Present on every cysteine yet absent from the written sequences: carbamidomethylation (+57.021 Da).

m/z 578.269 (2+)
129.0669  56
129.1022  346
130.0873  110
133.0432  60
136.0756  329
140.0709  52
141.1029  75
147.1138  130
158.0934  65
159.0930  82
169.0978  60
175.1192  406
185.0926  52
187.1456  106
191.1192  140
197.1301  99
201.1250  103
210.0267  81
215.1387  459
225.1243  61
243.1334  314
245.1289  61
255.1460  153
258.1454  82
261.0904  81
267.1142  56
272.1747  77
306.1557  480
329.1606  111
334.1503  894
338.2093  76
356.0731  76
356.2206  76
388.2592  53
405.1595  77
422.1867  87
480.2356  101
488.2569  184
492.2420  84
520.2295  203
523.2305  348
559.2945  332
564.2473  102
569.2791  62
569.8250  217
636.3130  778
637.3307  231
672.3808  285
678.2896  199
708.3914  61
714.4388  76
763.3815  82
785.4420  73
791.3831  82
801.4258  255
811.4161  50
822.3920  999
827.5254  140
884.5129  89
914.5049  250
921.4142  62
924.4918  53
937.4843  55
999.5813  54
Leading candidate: VN[-17.0265]HWLTCSR
P(correct): 75%
Observed mass: 1154.523 Da
What each peak is: 175.12 -> y1+, 422.19 -> y3+, 523.23 -> y4+, 636.31 -> y5+, 822.39 -> y6+, 480.24 -> y7++, 334.15 -> b3+, 520.23 -> b4+, 158.09 -> y1-NH3+, 245.13 -> y2-NH3+, 405.16 -> y3-NH3+, 169.10 -> a2+, 306.16 -> a3+, 187.15 -> internal LT-CO, 197.13 -> internal LT-H2O, 215.14 -> internal LT, 133.04 -> immonium C(cam), 159.09 -> immonium W

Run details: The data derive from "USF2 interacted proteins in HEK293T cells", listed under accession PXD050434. Material from Homo sapiens was analysed. Sample details: strain: HEK293T; material: cells; genotype: overexpression of GFP-USF2; treatment: GFP-Trap pull-down (bait GFP-USF2); extract: GFP-Trap eluate. Enzyme used for proteolysis: trypsin. Acquired on Orbitrap Exploris 240 with HCD.